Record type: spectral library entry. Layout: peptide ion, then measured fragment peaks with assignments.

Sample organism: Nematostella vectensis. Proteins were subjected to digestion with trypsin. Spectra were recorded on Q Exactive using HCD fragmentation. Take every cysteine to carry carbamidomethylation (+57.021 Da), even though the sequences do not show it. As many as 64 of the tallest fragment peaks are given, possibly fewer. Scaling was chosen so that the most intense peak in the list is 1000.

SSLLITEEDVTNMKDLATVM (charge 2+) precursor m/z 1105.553
159.092 57
173.129 408
183.150 54
185.129 139
199.181 60
201.124 479
227.176 140
229.118 53
242.151 137
243.133 218
249.128 252 "y2"
254.151 135
270.146 538 "b3-H2O"
288.157 781 "b3"
294.145 174
298.213 121
300.156 52 "int(DLA)"
327.170 52
353.183 62
356.220 128
371.194 169
373.246 197 "a4"
383.231 174 "b4-H2O"
401.194 64
401.242 1000 "b4"
427.256 211
469.309 58
484.282 108
486.329 127 "a5"
496.313 74 "b5-H2O"
510.272 70
511.282 70
514.327 315 "b5"
597.362 71 "b6-H2O"
613.322 57
615.369 50 "b6"
638.329 65
668.403 70
703.349 54
726.409 54 "b7-H2O"
774.383 153
777.427 59 "y7"
801.391 163
802.383 51
873.443 51 "b8"
914.467 52
920.372 50
988.480 130 "b9"
1043.523 57
1123.548 61 "y10"
1172.573 61
1276.578 123
1277.170 59
1277.678 141
1300.614 147
1347.620 61
1429.658 261
1430.664 273
1529.705 52
1542.739 241
1670.814 51
1671.840 54
1696.783 133 "y15"
1789.913 69 "b16"
Probability correct: 0.99

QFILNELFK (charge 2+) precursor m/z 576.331
84.045 94 "imm E-H2O"
84.082 97 "imm K-NH3"
86.097 1000 "imm L/I"
97.723 80
101.071 22 "a1"
102.056 83 "imm E"
104.054 46
105.066 67
106.050 52
110.072 61
120.081 547 "imm F"
129.103 162 "y1-H2O"
130.066 62
130.087 83 "y1-NH3"
133.043 36
136.076 186
143.118 125
147.113 137 "y1"
157.134 81
159.092 240
166.087 270
171.114 47
185.129 113
199.181 83 "int(IL-CO)"
201.087 47
201.124 125
207.113 74
215.139 46
216.099 70 "int(NE-CO)"
227.176 91 "int(IL)"
228.134 65 "int(LN)"
229.119 63
230.130 69
231.114 123
233.166 48 "int(FI-CO)"
235.108 66
244.094 41 "int(NE)"
248.140 78 "a2"
258.124 87 "b2-H2O"
261.160 64 "int(FI)"
265.155 52
267.135 37
275.103 59
276.135 63 "b2"
279.099 66
292.132 77
294.183 110 "y2"
298.214 135
300.157 43
332.197 69
350.136 119
357.175 68 "int(LNE)"
372.193 41 "b3-NH3"
373.188 126
470.260 23 "int(ILNE)"
472.256 23
536.309 52 "y4"
567.323 126 "precursor-H2O(2+)"
650.350 114 "y5"
672.334 48
727.381 65 "b6-H2O"
763.439 175 "y6"
876.519 117 "y7"
877.512 45
Probability correct: 0.99

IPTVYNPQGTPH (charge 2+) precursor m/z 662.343
97.726 374
101.072 332 "imm Q"
102.056 97
104.053 86
110.072 498 "imm H"
120.081 716
129.103 826
133.044 250
136.076 785 "imm Y"
147.113 187
156.078 315 "y1"
166.087 163
169.134 157
171.114 99
173.129 284
175.120 192
183.150 99 "a2"
185.093 81
197.129 99
199.108 256
201.125 334
209.104 272
211.145 192 "b2"
215.139 92
226.119 159
232.111 86
235.119 89 "y2-H2O"
240.135 220
242.151 158
244.130 92
244.167 85
249.124 84
253.130 472 "y2"
263.140 226
267.135 223
280.166 247 "int(PTV-H2O)"
294.182 89 "b3-H2O"
298.176 154 "int(PTV)"
313.116 94
318.145 94
331.125 169
396.152 223
414.163 761
432.174 318
467.223 87
469.206 99
485.240 174
495.222 515
497.142 87
503.248 165
513.231 1000
531.243 281
605.796 399 "y11(2+)"
633.284 325
636.316 377 "y6"
644.320 246
750.346 179 "y7"
786.336 90
899.420 84
913.414 310 "y8"
958.465 180
1005.472 171
1012.479 88 "y9"
1113.526 178 "y10"
Probability correct: 0.99